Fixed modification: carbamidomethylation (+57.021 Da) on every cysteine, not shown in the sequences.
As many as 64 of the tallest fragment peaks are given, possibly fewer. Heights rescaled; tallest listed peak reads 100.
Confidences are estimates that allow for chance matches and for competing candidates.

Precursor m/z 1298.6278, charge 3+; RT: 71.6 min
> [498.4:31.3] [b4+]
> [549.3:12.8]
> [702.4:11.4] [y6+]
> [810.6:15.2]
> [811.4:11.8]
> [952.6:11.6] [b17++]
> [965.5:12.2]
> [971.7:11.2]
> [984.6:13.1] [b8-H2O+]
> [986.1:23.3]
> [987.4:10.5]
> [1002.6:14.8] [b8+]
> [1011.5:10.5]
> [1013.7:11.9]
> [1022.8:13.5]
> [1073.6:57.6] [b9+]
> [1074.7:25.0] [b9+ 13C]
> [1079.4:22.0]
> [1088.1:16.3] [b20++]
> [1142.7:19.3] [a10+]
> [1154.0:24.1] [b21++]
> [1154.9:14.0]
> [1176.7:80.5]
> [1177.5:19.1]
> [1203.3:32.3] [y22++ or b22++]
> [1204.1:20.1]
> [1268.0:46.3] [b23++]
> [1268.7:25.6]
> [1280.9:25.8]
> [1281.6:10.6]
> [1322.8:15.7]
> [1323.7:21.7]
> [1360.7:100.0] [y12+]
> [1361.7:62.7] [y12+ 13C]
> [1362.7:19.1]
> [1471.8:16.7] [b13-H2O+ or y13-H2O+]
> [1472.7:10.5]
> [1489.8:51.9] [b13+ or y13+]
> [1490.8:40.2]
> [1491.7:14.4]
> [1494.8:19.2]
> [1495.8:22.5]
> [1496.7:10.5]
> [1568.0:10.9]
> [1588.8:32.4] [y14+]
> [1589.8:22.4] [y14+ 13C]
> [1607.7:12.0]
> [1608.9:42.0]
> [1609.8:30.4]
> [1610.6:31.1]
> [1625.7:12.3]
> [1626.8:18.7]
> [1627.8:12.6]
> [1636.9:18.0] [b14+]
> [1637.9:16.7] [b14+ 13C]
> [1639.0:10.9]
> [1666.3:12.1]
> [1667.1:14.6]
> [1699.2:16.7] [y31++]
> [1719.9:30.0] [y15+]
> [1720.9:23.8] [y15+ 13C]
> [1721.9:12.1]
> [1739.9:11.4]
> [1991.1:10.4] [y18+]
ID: RLIDYGFHAPTMSFPVAGTLMVEPTESEDLAEVDR
Chance of being right: 90%
Close rivals: none in contention
Modified residues: none; Molecular formula: C172H265N43O56S2; Error: -0.9 ppm; Matched intensity: 48%; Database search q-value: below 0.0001; Observed mass: 3892.862 Da; Order taken from the database: R1-D4, Y5-H8, P10-F14, P15-A17, G18-L20, V22-E23, P24-D29, L30-R35

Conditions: Derived from Cutibacterium granulosum DSM 20700. Proteins were subjected to digestion with trypsin. MS2 spectra: CID, acquired on Orbitrap Fusion Lumos. Fragment tolerance: 0.5 m/z.